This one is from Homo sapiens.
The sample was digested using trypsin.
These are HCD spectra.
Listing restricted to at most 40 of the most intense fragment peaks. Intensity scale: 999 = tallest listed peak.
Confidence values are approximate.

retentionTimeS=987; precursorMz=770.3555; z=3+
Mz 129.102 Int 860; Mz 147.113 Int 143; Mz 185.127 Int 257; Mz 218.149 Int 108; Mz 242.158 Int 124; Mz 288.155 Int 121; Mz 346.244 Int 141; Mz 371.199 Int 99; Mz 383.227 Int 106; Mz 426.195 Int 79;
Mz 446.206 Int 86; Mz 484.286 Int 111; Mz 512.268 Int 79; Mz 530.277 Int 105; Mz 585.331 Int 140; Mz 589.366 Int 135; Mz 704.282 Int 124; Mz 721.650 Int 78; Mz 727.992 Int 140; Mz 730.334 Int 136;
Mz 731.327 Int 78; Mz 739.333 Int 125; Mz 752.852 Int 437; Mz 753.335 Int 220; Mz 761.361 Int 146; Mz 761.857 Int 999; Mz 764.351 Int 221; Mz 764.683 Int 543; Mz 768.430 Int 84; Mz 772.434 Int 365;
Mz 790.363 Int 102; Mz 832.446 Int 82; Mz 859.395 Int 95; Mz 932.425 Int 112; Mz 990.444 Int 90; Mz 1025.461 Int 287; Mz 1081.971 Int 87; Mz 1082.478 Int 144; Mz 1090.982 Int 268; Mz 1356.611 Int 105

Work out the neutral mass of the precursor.
Applying (m/z − 1.00728) × 3 yields 2308.045 Da.

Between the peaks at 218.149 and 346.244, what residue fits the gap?
Measured gap 128.095 versus residue mass 128.095: a match to lysine (K).

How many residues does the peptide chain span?
19 residues long.

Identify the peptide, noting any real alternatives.
- KMADFHKEEMDDQDKDKAK	99%

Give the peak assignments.
129.102 y1-H2O+; 147.113 y1+; 218.149 y2+; 346.244 y3+; 446.206 b4+; 589.366 y5+; 730.334 b6+; 764.351 prec-H2O+++; 764.683 prec-NH3+++; 790.363 y13++; 832.446 y7+; 932.425 y15++; 1025.461 y17++; 1081.971 b18++; 1082.478 y18-NH3++; 1090.982 y18++